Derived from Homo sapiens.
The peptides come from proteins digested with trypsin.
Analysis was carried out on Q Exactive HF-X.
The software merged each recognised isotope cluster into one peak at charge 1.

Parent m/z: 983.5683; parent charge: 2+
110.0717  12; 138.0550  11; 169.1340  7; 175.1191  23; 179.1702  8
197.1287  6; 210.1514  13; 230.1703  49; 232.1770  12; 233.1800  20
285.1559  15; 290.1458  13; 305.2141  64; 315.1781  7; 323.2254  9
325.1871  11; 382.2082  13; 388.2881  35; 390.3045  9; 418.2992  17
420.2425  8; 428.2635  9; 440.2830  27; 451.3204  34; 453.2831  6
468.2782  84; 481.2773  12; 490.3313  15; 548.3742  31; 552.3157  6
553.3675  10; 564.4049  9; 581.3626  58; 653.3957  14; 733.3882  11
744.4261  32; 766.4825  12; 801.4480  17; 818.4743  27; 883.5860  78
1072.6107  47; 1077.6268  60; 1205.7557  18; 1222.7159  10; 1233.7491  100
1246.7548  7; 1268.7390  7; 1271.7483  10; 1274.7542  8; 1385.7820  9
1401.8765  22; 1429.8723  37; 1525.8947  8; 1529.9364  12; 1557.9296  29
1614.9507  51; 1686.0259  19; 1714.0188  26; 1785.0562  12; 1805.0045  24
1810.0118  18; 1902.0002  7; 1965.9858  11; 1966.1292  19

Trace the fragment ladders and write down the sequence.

The precursor, m/z 983.5683 with charge state 2+, has neutral mass 1965.122 Da.

Here is the y series, read from the C-terminus and starting from water plus a proton (19.018):
y ion 733.3882: +714.3704 = an unresolved gap
y ion 1222.7159: +489.3277 = a gap that fits G + K(+304.21) (order open)
y ion 1385.7820: +163.0661 = Y
Intact peptide (MH+) less the final y ion: 580.35 = a gap that fits L/I + Y, after taking off the terminal +304.21 (order open)

From the N-terminus, the b series, with one proton (1.007) as its origin:
b1 468.2782: +467.2709 = Y with the terminal +304.21
b2 581.3626: +113.0844 = L/I
b3 744.4261: +163.0635 = Y
b4 801.4480: +57.0219 = G
b5 1233.7491: +432.3011 = K(+304.21)
b7 1429.8723: +196.1232 = a gap that fits P + V (order open)
b8 1557.9296: +128.0573 = Q
b9 1614.9507: +57.0211 = G
b10 1714.0188: +99.0681 = V
b11 1785.0562: +71.0374 = A
Last b ion to whole peptide (MH+, less water): 163.06 = Y

Putting the steps together: [+304.2071]-YLYGK[+304.2071][196.1232]QGVAY. This is not a full sequence. L = Leu or Ile.

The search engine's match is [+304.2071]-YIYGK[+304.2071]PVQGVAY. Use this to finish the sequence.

The gap of 196.1232 is PV, calculated 196.121.
Whole peptide: calculated 1965.122 Da, measured 1965.122.

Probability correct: 0.99
Matched peaks: int(VQG) (285.1559) | cleaved tag (305.2141) | int(PVQ) (325.1871) | int(PVQG) (382.2082) | a1 (440.2830) | b1 (468.2782) | int(PVQGV) (481.2773) | int(PVQGVA) (552.3157) | a2 (553.3675) | b2 (581.3626) | int(YGK[+304.2071]) (653.3957) | y7 (733.3882) | b3 (744.4261) | int(IYGK[+304.2071]) (766.4825) | b4 (801.4480) | a5 (1205.7557) | y9 (1222.7159) | b5 (1233.7491) | y10 (1385.7820) | a7 (1401.8765) | b7 (1429.8723) | a8 (1529.9364) | b8 (1557.9296) | b9 (1614.9507) | a10 (1686.0259) | b10 (1714.0188) | b11 (1785.0562) | parent (1966.1292)